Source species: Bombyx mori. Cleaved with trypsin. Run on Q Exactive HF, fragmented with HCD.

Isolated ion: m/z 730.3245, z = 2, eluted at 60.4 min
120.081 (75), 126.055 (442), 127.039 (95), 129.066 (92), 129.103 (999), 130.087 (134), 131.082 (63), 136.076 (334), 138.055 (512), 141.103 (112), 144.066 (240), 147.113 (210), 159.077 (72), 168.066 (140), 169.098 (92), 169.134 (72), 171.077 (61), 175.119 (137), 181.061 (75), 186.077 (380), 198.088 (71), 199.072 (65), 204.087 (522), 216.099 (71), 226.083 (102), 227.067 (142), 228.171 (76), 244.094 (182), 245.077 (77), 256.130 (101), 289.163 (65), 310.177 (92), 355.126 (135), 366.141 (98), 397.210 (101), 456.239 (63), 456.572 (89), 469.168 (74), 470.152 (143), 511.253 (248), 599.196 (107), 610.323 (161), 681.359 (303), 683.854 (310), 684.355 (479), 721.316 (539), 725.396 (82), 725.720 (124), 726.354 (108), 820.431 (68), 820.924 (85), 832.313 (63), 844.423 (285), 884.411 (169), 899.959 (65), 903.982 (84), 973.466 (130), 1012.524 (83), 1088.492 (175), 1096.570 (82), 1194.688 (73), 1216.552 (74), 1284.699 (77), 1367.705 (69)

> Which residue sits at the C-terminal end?
Lysine, K.

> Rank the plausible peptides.
QDQDEYAVNSYK
How sure: 99%

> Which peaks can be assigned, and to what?
129.10 y1-H2O+; 721.32 precursor-H2O++; 136.08 immonium Y; 681.36 y6+; 844.42 y7+; 511.25 y4+; 147.11 y1+; 244.09 b2+; 1088.49 y9+; 610.32 y5+; 470.15 b4-NH3+; 227.07 b2-NH3+; 355.13 b3-NH3+; 130.09 y1-NH3+; 973.47 y8+; 599.20 b5-NH3+; 226.08 b2-H2O+; 397.21 y3+; 310.18 y2+; 1216.55 y10+; 469.17 b4-H2O+; 216.10 a2+; 832.31 b7-H2O+

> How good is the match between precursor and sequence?
The deviation from the calculated m/z of 730.3204 is +5.6 ppm.

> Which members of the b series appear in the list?
b2.

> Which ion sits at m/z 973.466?
The ion at m/z 973.466 is y8+, corresponding to the last 8 residues (EYAVNSYK), charge 1+.